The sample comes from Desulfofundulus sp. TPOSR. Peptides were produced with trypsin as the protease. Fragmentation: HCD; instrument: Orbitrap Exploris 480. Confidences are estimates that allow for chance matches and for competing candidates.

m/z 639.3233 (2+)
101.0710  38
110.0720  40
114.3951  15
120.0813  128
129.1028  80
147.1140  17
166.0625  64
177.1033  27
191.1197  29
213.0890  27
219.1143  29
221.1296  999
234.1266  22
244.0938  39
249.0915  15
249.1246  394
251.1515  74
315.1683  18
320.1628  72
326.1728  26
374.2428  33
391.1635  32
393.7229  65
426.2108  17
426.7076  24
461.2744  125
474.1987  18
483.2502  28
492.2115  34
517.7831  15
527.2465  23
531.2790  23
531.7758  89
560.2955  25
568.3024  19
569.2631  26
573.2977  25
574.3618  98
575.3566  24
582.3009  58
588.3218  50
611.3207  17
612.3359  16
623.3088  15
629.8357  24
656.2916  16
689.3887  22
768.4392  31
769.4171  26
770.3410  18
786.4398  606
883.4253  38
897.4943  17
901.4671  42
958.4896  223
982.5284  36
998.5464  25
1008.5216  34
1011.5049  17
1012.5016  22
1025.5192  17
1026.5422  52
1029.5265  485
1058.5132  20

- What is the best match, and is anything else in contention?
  {"TFAGDPDISNLK": 0.99}

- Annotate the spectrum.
  120.0813: imm. F; 129.1028: y1-H2O; 147.1140: y1; 191.1197: FA-CO internal; 213.0890: DP internal; 219.1143: FA internal; 221.1296: a2; 244.0938: AGD internal; 249.1246: b2; 315.1683: ISN internal; 320.1628: b3; 326.1728: PDI internal; 374.2428: y3; 391.1635: FAGD internal; 393.7229: y7²⁺; 461.2744: y4; 474.1987: b5-H2O; 492.2115: b5; 527.2465: PDISN internal; 574.3618: y5; 689.3887: y6; 769.4171: y7-NH3; 786.4398: y7; 901.4671: y8; 958.4896: y9; 1012.5016: y10-NH3; 1029.5265: y10

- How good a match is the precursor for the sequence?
  The theoretical m/z is 639.3222, which gives an error of +1.7 ppm.